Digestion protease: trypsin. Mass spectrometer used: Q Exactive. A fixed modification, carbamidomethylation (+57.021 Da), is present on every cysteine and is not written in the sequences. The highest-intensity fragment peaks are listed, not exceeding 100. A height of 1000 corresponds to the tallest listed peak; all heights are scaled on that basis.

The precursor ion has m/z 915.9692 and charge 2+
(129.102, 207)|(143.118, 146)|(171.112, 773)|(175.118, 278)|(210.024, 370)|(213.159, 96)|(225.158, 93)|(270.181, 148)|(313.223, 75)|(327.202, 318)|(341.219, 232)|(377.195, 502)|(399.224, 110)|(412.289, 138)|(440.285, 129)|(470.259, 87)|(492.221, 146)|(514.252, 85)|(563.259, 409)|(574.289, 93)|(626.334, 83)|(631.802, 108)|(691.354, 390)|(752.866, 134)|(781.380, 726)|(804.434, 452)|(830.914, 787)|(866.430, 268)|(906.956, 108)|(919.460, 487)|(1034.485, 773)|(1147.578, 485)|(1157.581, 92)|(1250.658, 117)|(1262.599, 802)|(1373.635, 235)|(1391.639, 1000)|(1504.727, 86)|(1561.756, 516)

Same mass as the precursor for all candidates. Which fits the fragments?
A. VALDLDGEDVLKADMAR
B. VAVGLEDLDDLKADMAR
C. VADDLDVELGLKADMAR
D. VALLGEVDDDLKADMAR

B fits best. b and y ion matches: 12 for A, 23 for B, 10 for C and 11 for D.

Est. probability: 0.99
Peaks accounted for: [(175.118, "y1"), (377.195, "y3"), (492.221, "y4"), (563.259, "y5"), (691.354, "y6"), (804.434, "y7"), (919.460, "y8"), (1034.485, "y9"), (1147.578, "y10"), (574.289, "y10++"), (1262.599, "y11"), (631.802, "y11++"), (1391.639, "y12"), (1504.727, "y13"), (752.866, "y13++"), (1561.756, "y14"), (781.380, "y14++"), (830.914, "y15++"), (866.430, "y16++"), (171.112, "b2"), (270.181, "b3"), (327.202, "b4"), (440.285, "b5"), (1373.635, "y12-H2O"), (1250.658, "b12-H2O"), (626.334, "b12-NH3++"), (143.118, "a2"), (412.289, "a5"), (906.956, "precursor-H2O++"), (313.223, "int. LKA"), (341.219, "int. AVGL"), (399.224, "int. VGLE")]